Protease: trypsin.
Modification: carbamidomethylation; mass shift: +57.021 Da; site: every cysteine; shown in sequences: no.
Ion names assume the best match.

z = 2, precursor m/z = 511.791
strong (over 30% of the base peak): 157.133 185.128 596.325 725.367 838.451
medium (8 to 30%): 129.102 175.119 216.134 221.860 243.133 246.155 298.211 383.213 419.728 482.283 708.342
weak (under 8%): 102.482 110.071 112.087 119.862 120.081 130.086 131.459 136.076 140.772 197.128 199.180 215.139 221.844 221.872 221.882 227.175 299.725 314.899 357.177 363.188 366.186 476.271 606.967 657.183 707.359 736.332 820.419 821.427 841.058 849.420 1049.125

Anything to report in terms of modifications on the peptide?
None.

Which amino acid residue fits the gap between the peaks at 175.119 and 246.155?
gap=71.036; residue=alanine (A); residue mass=71.037

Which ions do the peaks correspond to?
725.367 -> y6 | 838.451 -> y7 | 157.133 -> a2 | 596.325 -> y5 | 185.128 -> b2 | 383.213 -> y3 | 419.728 -> y7(2+) | 175.119 -> y1 | 482.283 -> y4 | 708.342 -> y6-NH3 | 246.155 -> y2 | 298.211 -> b3 | 243.133 -> int IE | 199.180 -> int LI-CO | 707.359 -> y6-H2O | 215.139 -> int IE-CO | 110.071 -> H immonium | 357.177 -> int IEN | 821.427 -> y7-NH3 | 476.271 -> y8(2+) | 366.186 -> y3-NH3 | 227.175 -> int LI | 112.087 -> R-NH3 immonium | 363.188 -> y6(2+)

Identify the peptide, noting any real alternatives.
1. ALIENVHAR (near certain, 99%)

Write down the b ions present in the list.
b2 and b3.

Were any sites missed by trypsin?
No site was missed.

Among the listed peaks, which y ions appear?
y1, y2, y3, y4, y5, y6, y7 and y8.